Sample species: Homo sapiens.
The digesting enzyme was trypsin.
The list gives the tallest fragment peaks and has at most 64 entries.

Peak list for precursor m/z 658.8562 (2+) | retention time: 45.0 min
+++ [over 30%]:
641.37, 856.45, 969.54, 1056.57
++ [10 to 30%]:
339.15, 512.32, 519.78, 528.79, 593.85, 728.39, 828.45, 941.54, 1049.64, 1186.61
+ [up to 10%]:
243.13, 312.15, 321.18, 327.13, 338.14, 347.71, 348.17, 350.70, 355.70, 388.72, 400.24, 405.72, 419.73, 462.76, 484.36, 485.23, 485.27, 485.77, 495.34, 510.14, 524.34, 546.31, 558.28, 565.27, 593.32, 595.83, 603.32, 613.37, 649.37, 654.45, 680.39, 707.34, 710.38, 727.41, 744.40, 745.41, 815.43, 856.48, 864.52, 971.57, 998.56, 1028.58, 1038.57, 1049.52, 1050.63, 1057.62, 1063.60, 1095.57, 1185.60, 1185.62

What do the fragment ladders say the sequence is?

Precursor: m/z 658.8562; charge: 2+; neutral mass: 1315.698 Da.

The b series is read from the N-terminus and starts from a proton (1.007):
b? 512.32: +511.31 = an open gap
b? 641.37: +129.05 = E
b? 728.39: +87.02 = S
b? 856.45: +128.06 = Q
b? 969.54: +113.09 = L/I
b? 1056.57: +87.03 = S
b? 1185.62: +129.05 = E
From the final b ion to the full peptide (MH+, water subtracted): 113.07 = L/I

These steps get as far as [gap 511.31]ESQLSEL, leaving the gaps open. Any L could be I.

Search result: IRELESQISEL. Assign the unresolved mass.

- IREL: calculated 511.312, observed 511.31
Total: 1315.698 Da calculated, 1315.698 Da from the precursor.

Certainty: confident
Marked peaks:
ion	m/z
y_2-H2O	243.13
b_5^2	321.18
y_3	348.17
b_6-H2O^2	355.70
b_7-H2O^2	419.73
b_8^2	485.27
b_4	512.32
b_9-H2O^2	519.78
b_9^2	528.79
b_10^2	593.32
a_5	613.37
b_5	641.37
b_6-H2O	710.38
b_6	728.39
a_7	828.45
b_7	856.45
a_8	941.54
b_8	969.54
b_9-H2O	1038.57
b_9	1056.57
b_10	1185.62
y_10-NH3	1186.61